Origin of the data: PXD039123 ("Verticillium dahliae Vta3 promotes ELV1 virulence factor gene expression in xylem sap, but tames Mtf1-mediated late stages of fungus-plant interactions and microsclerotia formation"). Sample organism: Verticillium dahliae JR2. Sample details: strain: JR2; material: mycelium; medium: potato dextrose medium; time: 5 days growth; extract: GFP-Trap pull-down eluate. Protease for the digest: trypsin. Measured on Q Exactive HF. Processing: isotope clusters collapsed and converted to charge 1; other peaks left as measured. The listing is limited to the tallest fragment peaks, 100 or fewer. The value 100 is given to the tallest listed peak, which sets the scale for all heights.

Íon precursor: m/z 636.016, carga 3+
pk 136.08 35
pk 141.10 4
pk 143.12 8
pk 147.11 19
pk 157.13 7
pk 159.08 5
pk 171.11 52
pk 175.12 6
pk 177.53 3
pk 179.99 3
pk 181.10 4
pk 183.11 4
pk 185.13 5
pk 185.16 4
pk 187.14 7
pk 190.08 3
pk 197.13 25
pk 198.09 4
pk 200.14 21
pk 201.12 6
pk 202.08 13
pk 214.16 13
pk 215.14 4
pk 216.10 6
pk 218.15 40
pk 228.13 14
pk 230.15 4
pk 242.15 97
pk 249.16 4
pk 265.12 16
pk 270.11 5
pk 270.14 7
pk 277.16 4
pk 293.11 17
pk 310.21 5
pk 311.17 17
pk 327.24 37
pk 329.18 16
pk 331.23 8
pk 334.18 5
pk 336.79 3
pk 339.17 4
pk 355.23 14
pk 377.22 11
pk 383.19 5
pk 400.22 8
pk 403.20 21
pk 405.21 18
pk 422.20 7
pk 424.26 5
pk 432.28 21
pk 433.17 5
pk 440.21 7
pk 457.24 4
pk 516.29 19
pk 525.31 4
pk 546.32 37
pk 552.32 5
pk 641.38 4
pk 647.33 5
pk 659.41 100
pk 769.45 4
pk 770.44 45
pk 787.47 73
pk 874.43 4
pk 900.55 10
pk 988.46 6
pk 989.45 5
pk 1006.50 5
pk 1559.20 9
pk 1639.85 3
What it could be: {"IGAIYEGTSNIQLNTIAK": "99%"}
Formula: C84H140N22O28
Share of listed intensity explained: 81%
Measured neutral mass: 1905.026 Da
Stretches of unproven order: I1-G2, Y5-E6, G7-N10
Ions assigned:
- imm Y, 136.08
- a2, 143.12
- y1, 147.11
- int. AI-CO, 157.13
- int. GT, 159.08
- b2, 171.11
- int. AI, 185.13
- int. TI-CO, 187.14
- int. TI-H2O, 197.13
- int. NT-H2O, 198.09
- y2-H2O, 200.14
- y2-NH3, 201.12
- int. SN, 202.08
- a3, 214.16
- int. TI, 215.14
- int. NT, 216.10
- y2, 218.15
- int. NI, 228.13
- b3, 242.15
- int. IY-CO, 249.16
- int. YE-CO, 265.12
- int. IY, 277.16
- int. YE, 293.11
- int. LNT-H2O, 311.17
- a4, 327.24
- int. LNT, 329.18
- y3, 331.23
- b4, 355.23
- int. NTIA, 400.22
- y4, 432.28
- int. QLNT, 457.24
- y5, 546.32
- b6, 647.33
- y6, 659.41
- y7-H2O, 769.45
- y7-NH3, 770.44
- y7, 787.47
- b9-H2O, 874.43
- y8, 900.55
- b10-H2O, 988.46
- b10-NH3, 989.45